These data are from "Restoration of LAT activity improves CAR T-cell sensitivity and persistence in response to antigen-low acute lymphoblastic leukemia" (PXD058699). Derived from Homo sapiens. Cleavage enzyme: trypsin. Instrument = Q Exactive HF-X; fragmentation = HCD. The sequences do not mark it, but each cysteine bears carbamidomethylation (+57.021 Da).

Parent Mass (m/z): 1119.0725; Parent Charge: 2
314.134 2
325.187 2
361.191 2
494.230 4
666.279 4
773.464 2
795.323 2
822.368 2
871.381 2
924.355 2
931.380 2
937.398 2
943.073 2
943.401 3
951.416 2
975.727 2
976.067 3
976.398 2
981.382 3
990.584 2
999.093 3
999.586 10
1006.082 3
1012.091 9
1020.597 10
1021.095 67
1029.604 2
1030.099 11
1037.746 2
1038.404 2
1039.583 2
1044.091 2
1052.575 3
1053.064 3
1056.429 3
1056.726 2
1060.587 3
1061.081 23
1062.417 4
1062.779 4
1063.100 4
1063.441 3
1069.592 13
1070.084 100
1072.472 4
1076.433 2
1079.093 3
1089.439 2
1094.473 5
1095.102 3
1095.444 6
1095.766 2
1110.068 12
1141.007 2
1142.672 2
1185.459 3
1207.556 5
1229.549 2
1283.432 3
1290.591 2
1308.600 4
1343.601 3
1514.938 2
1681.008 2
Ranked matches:
  ER(+6)S(ph)PS(ph)PLR(+6)GNVVPSPLPTR(+6) (prob. 60%)
Peak labels:
precursor-H3PO4++: 1070.08
precursor-H2O++: 1110.07
y14: 1514.94
b3-H3PO4: 361.19
y11: 1142.67
y7: 773.46
y16-H3PO4: 1681.01